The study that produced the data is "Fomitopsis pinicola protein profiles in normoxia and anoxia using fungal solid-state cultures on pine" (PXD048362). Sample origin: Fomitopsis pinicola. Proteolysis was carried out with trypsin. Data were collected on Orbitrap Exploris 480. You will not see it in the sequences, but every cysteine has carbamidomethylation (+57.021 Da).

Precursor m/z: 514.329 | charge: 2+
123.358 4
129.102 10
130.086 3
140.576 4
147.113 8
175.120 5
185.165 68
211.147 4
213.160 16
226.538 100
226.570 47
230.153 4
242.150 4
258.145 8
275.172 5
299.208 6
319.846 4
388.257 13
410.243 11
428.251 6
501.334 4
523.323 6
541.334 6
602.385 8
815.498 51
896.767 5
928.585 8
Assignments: {"y1-18": 129.102, "y1-17": 130.086, "y1": 147.113, "a2": 185.165, "b2": 213.160, "internal LQ": 242.150, "y2-17": 258.145, "y2": 275.172, "y3": 388.257, "y5": 602.385, "y8": 815.498, "y9": 928.585}
Match: VLGGVTILQK (prob. 99%)
Formula: C47H86N12O13 | Monoisotopic mass: 1026.6437 Da | Intensity explained: 48% | Bonds covered: 6 of 9 | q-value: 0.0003 | Order not shown by the fragments: G3-V5, T6-I7